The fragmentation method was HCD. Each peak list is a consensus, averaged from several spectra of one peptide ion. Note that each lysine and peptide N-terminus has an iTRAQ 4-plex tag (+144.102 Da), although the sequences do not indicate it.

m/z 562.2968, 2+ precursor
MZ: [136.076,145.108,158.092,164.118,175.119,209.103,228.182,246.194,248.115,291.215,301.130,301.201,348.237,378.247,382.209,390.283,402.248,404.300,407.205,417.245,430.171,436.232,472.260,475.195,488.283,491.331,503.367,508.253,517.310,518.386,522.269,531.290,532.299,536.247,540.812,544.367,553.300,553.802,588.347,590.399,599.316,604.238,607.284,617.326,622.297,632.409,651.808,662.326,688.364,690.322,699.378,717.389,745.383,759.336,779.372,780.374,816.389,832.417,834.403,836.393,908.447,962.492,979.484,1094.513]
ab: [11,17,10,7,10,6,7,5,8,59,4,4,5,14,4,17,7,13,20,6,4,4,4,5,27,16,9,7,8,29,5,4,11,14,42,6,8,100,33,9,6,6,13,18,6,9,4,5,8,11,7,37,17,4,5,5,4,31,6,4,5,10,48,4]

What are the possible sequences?
1. FDEATQLR: 99%

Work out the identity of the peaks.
{"cleaved tag": 145.108, "y(1)-NH3": 158.092, "y(1)": 175.119, "b(2)": 407.205, "a(3)": 508.253, "y(4)": 517.310, "b(3)": 536.247, "y(5)": 588.347, "b(4)": 607.284, "b(5)-H2O": 690.322, "y(6)-H2O": 699.378, "y(6)": 717.389, "y(7)": 832.417, "b(6)": 836.393}

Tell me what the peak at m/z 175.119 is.
m/z 175.119, ion y(1), the last residue (R), charge 1+.

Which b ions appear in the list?
b2, b3, b4 and b6.

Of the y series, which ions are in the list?
y1, y4, y5, y6 and y7.